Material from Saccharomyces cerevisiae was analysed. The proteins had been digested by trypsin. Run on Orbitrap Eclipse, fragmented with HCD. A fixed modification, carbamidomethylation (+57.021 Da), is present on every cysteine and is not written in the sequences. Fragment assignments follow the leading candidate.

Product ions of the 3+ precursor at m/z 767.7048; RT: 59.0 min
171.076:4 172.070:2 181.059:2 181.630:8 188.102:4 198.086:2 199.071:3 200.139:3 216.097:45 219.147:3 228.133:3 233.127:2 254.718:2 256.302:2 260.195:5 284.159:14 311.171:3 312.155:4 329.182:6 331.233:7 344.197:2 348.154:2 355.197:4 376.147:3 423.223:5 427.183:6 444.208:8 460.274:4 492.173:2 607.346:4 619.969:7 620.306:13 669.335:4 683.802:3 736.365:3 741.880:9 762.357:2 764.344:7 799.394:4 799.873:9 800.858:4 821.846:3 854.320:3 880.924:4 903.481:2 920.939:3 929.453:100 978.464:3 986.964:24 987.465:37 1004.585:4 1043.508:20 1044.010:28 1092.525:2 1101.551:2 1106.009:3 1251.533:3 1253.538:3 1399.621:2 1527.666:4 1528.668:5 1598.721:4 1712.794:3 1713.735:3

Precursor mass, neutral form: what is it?
From (m/z − 1.00728) × 3 we get 2300.093 Da.

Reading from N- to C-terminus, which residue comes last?
It is lysine (K).

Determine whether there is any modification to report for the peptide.
No reportable modification.

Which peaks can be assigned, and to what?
[(260.195, "y_2"), (331.233, "y_3"), (460.274, "y_4"), (607.346, "y_5"), (1004.585, "y_8"), (741.880, "y_12²⁺"), (799.394, "y_13²⁺"), (880.924, "y_14²⁺"), (929.453, "y_15²⁺"), (986.964, "y_16²⁺"), (1043.508, "y_17²⁺"), (216.097, "b_2"), (329.182, "b_3"), (444.208, "b_4"), (920.939, "y_15-NH3²⁺"), (198.086, "b_2-H2O"), (199.071, "b_2-NH3"), (311.171, "b_3-H2O"), (312.155, "b_3-NH3"), (427.183, "b_4-NH3"), (188.102, "a_2"), (200.139, "internal NL-CO"), (228.133, "internal NL"), (348.154, "internal FEA"), (376.147, "internal DPY"), (987.465, "y_16²⁺ iso1"), (1044.010, "y_17²⁺ iso1")]

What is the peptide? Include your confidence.
TNLDPYDEFSDRQIFEALK
Reliability: 0.99

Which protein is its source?
ATP-dependent bile acid permease (YBT1, P32386), residues 1474 to 1492.